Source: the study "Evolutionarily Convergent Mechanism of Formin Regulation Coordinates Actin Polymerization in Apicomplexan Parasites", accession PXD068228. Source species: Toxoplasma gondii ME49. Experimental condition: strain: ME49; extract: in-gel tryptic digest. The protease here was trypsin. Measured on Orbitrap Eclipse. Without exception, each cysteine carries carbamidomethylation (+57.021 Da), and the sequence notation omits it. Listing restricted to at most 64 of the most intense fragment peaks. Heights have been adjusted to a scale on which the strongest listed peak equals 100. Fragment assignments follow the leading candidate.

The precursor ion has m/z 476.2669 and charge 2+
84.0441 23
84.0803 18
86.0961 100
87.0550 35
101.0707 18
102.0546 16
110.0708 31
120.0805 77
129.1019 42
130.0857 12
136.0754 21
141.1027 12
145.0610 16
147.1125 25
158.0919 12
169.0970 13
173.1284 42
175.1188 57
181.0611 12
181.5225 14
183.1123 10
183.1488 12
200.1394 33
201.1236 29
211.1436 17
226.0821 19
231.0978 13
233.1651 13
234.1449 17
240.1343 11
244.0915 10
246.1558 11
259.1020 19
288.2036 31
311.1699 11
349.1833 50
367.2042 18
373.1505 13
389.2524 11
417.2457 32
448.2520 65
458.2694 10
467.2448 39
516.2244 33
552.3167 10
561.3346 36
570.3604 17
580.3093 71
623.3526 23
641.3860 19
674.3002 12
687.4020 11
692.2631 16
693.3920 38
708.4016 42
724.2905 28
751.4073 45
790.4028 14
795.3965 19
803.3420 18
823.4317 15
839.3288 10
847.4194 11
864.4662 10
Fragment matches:
  86.0961 L/I immonium
  175.1188 y1
  751.4073 y6
  173.1284 a2
  288.2036 y2
  201.1236 b2
  623.3526 y5
  84.0441 Q-17 immonium
  136.0754 Y immonium
  367.2042 y6-18^2
  101.0707 Q immonium
  158.0919 y1-17
  311.1699 b3-18
  389.2524 y3
  552.3167 y4
  183.1123 b2-18
Call: SIQAYTLR (confidence 99%)
PTMs: none
Formula: C42H70N12O13
Precursor mass error: +0.8 ppm
Explained intensity: 29%
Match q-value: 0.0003
Organism: Toxoplasma gondii
Measured neutral mass: 950.519 Da